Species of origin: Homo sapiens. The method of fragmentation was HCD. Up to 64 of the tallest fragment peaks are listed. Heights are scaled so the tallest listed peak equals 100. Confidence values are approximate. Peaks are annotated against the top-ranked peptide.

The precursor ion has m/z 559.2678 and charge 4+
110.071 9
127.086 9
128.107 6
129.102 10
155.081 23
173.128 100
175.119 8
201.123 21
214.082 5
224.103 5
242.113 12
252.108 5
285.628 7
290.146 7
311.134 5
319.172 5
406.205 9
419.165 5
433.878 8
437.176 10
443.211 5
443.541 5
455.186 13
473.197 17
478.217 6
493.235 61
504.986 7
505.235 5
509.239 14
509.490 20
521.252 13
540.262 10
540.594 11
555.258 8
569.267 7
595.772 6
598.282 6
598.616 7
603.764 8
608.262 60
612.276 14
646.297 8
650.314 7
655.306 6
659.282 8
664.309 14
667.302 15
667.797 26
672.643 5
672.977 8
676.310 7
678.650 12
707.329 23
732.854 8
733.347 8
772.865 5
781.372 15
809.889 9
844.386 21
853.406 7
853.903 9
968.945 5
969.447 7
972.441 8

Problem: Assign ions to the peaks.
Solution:
m/z 175.119: y1
m/z 319.172: y3
m/z 406.205: y4
m/z 493.235: y5
m/z 608.262: y6
m/z 707.329: y7
m/z 844.386: y8
m/z 972.441: y9
m/z 555.258: y10^2
m/z 612.276: y11^2
m/z 676.310: y12^2
m/z 732.854: y13^2
m/z 781.372: y14^2
m/z 521.252: y14^3
m/z 809.889: y15^2
m/z 540.262: y15^3
m/z 853.406: y16^2
m/z 569.267: y16^3
m/z 598.282: y17^3
m/z 968.945: y19^2
m/z 646.297: y19^3
m/z 678.650: y20^3
m/z 509.239: y20^4
m/z 201.123: b2
m/z 478.217: y9-NH3^2
m/z 603.764: y11-NH3^2
m/z 667.302: y12-H2O^2
m/z 667.797: y12-NH3^2
m/z 772.865: y14-NH3^2
m/z 655.306: b8-H2O
m/z 173.128: a2
m/z 127.086: PG-CO internal
m/z 155.081: PG internal
m/z 224.103: PGS-H2O internal
m/z 242.113: PGS internal
m/z 252.108: NH internal
m/z 473.197: PGSSSG internal
m/z 110.071: imm. H
m/z 509.490: y20^4 iso1
m/z 540.594: y15^3 iso1
m/z 598.616: y17^3 iso1
m/z 853.903: y16^2 iso1
m/z 969.447: y19^2 iso1

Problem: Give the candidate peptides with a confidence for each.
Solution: TVPGSSSGPLQNHQHVDSSSGR
Assignment confidence: 0.99
Other candidates: none